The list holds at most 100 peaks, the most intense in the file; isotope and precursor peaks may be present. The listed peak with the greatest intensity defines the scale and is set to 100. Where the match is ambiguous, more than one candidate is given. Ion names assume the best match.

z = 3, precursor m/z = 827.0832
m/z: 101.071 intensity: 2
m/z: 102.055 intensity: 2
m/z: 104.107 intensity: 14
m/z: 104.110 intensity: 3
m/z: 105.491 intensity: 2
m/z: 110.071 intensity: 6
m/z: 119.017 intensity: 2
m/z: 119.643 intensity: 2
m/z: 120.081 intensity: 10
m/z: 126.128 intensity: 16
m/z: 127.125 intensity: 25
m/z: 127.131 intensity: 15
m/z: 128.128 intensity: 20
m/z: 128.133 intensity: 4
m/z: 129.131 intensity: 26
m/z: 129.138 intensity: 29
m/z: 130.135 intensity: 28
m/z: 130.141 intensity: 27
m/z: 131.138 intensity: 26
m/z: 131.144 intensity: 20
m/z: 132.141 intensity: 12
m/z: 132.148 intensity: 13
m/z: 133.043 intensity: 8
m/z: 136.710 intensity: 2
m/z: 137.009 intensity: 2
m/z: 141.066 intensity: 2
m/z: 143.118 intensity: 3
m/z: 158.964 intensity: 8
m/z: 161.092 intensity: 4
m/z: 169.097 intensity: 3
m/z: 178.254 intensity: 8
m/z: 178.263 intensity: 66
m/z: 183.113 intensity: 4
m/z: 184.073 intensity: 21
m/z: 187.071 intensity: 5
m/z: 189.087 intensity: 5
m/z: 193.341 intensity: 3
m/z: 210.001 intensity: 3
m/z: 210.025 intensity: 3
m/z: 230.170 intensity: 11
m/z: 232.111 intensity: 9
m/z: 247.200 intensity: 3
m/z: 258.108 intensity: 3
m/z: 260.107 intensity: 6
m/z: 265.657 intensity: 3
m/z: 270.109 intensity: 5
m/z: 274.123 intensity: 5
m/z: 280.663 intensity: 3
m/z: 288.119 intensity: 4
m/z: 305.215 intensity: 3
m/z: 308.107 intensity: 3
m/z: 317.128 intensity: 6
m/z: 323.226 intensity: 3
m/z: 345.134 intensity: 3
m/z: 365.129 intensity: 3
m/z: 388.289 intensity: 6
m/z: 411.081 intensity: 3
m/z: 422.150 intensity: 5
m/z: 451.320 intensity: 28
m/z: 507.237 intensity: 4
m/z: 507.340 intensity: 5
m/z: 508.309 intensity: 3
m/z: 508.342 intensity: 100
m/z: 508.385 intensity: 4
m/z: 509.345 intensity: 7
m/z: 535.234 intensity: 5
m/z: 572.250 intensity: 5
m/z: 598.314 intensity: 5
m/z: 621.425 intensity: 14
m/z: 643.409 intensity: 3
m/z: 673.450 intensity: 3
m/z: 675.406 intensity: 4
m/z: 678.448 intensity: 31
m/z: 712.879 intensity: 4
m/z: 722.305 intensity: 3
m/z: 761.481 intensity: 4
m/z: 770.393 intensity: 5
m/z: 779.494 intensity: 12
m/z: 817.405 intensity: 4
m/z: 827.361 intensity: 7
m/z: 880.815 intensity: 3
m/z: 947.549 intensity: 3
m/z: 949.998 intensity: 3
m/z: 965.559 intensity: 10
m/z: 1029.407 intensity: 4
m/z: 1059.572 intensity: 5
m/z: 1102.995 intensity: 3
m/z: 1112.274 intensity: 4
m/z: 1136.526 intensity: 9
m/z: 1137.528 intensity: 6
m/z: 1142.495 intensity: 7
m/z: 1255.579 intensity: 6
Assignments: 451.320 is y1 +K(+304.21), 508.342 is y2 +G, 621.425 is y3 +I, 678.448 is y4 +G, 779.494 is y5 +T, 965.559 is y7 +GE, 189.087 is b2 +ST, 1029.407 is b9, 1142.495 is b10 +I, 1255.579 is b11 +L, 761.481 is y5-H2O, 947.549 is y7-H2O, 258.108 is b3-H2O, 161.092 is a2, 187.071 is int(GE), 232.111 is int(C(+57.02)V-CO), 260.107 is int(C(+57.02)V), 270.109 is int(GET-H2O), 274.123 is int(LC(+57.02)), 288.119 is int(GET), 308.107 is int(FC(+57.02)), 317.128 is int(C(+57.02)VG), 365.129 is int(GFC(+57.02)), 422.150 is int(C(+57.02)FN), 535.234 is int(C(+57.02)FNI), 101.071 is immonium Q, 102.055 is immonium E, 120.081 is immonium F, 133.043 is immonium C(cam), 305.215 is intact tag, 126.128 is reporter ion, 127.125 is reporter ion, 127.131 is reporter ion, 128.128 is reporter ion, 128.133 is reporter ion, 129.131 is reporter ion, 129.138 is reporter ion, 130.135 is reporter ion, 130.141 is reporter ion, 131.138 is reporter ion, 131.144 is reporter ion, 132.141 is reporter ion, 132.148 is reporter ion, 509.345 is y2 M+1
Interpretation: STSQGFC(+57.02)FNILC(+57.02)VGETGIGK(+304.21)
Certainty: confident
Runners-up: none in contention
Modifications: carbamidomethylation on C7, carbamidomethylation on C12 and a TMTpro tag on K20
Calculated mass: 2478.2208 Da
Precursor mass error: +2.8 ppm
Matched intensity: 67%
Backbone bonds with an ion: 10 of 19
Source protein: Septin-11 (Septin11, Q8C1B7)
Location: 35-54
Measured neutral mass: 2478.228 Da
Order taken from the database: S1-T2, S3-N9, C12-V13, G14-E15

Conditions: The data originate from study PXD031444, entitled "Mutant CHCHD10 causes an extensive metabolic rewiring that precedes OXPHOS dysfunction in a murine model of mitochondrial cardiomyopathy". The sample was sourced from Mus musculus. Sample conditions: material: heart. Digest: trypsin. Instrument used: Orbitrap Fusion Lumos. Fragmentation used: HCD.